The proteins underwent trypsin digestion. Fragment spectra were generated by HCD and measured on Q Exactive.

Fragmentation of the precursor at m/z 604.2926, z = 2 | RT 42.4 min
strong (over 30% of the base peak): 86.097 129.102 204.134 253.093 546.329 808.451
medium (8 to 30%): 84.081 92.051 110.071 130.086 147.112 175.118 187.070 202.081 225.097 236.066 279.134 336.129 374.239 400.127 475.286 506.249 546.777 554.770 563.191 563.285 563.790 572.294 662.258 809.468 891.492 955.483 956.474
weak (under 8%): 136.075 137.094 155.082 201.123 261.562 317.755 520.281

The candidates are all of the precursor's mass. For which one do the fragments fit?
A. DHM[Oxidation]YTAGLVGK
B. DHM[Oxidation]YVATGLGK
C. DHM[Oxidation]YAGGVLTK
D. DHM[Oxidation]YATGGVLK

DHM[Oxidation]YVATGLGK, option B.

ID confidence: 99%
Interpreted peaks: 253.093 (b2) | 86.097 (immonium L/I) | 204.134 (y2) | 129.102 (y1-H2O) | 808.451 (y8) | 546.329 (y6) | 84.081 (immonium K-NH3) | 225.097 (a2) | 891.492 (y9-CH4SO) | 110.071 (immonium H) | 336.129 (b3-CH4SO) | 572.294 (parent-CH4SO 2+) | 400.127 (b3) | 475.286 (y5) | 147.112 (y1) | 374.239 (y4) | 130.086 (y1-NH3) | 955.483 (y9) | 662.258 (b5) | 546.777 (y10 2+) | 563.191 (b4) | 136.075 (immonium Y)